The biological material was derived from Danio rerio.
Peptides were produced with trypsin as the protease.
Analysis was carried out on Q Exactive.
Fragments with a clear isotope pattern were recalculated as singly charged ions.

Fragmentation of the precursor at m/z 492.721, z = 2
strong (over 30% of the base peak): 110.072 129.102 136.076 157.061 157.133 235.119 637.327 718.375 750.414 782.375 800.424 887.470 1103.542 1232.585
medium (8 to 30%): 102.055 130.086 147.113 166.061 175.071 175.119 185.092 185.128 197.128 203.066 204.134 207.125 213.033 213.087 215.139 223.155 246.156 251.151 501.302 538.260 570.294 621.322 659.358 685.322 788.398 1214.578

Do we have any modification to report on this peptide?
Yes: oxidation on M6.

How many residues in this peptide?
The peptide is 8 residues long.

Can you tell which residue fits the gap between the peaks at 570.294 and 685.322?
The step is 115.028; aspartate (D) has residue mass 115.027 and matches it.

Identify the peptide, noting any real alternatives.
SDPDYM[Oxidation]LK - almost certain, 99%

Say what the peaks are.
y6 (782.375); y1-H2O (129.102); immonium Y (136.076); y6-CH4SO (718.375); y1 (147.113); y5 (685.322); a2 (175.071); y4 (570.294); y1-NH3 (130.086); b2 (203.066); y5-CH4SO (621.322)

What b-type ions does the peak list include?
b2.

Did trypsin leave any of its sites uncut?
No.

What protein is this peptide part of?
Proliferation-associated 2G4, b (pa2g4b, Q6PHD8), residues 94 to 101; the same sequence is also encoded elsewhere (other genes: 1).

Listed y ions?
y1, y4, y5 and y6.